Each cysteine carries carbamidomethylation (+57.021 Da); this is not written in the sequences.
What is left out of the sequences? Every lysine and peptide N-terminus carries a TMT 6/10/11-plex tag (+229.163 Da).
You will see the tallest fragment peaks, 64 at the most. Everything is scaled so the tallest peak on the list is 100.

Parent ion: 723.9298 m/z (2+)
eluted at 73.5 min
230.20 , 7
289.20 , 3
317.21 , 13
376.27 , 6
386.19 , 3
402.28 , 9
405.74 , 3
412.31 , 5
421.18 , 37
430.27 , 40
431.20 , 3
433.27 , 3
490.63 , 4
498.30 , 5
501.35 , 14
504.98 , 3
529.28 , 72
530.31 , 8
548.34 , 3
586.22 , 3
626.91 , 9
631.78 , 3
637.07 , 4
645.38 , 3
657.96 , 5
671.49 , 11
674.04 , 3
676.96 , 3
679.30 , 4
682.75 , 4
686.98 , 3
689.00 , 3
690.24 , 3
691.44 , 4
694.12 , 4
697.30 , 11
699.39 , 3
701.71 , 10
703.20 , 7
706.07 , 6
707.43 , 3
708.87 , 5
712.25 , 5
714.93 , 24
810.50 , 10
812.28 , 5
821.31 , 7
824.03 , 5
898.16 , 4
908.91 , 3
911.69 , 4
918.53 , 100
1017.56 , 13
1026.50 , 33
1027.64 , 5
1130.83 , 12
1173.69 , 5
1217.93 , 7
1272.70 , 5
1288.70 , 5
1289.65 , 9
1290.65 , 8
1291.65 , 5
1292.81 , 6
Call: SLVPALTDFVR
Conf.: 99%
Modified residues: only the fixed ones
Molecular formula: C64[13C]4H112N15[15N]O18
Mass error: +0.4 ppm
Explained intensity: 65%
Backbone bonds with an ion: 9 of 10
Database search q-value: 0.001
Protein match: Protein CutA (CUTA, O60888)
Position in protein: 128-138
Neutral mass: 1445.845 Da
Peptide ends: one end was not made by the enzyme
Residues whose order the peaks leave open: P4-A5
Peak identities: 918.53 is y8; 529.28 is b3; 430.27 is b2; 421.18 is y3; 1026.50 is b8; 714.93 is precursor-18^2; 501.35 is a3; 1017.56 is y9; 317.21 is b1; 697.30 is b5; 810.50 is b6; 402.28 is a2; 530.31 is b3 isotope; 1173.69 is b9; 1027.64 is b8 isotope; 1272.70 is b10; 412.31 is b2-18; 911.69 is b7; 431.20 is b2 isotope; 289.20 is a1

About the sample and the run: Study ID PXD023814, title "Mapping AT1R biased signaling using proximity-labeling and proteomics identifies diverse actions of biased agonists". The sample was obtained from Homo sapiens. The study maps proteins near the angiotensin II type 1 receptor (AT1R) after stimulation with six ligands of different bias (full agonist, partial agonist, G protein-biased and beta-arrestin-biased agonists) at 90 s, 10 min and 60 min, using APEX peroxidase proximity labeling in receptor-overexpressing cells. Biotinylated proteins were enriched and quantified by multiplexed TMT proteomics, with four independent experiments per time point. Sample conditions: material: cells (streptavidin-enriched proximity-labeled proteins); genotype: doxycycline-inducible AT1R-APEX overexpression; extract: biotin-streptavidin enrichment; method: TMT multiplexed labeling, Orbitrap. Enzymatic digestion was performed using trypsin. Tandem mass spectra were obtained by CID. Fragment m/z values are accurate only to about 0.5.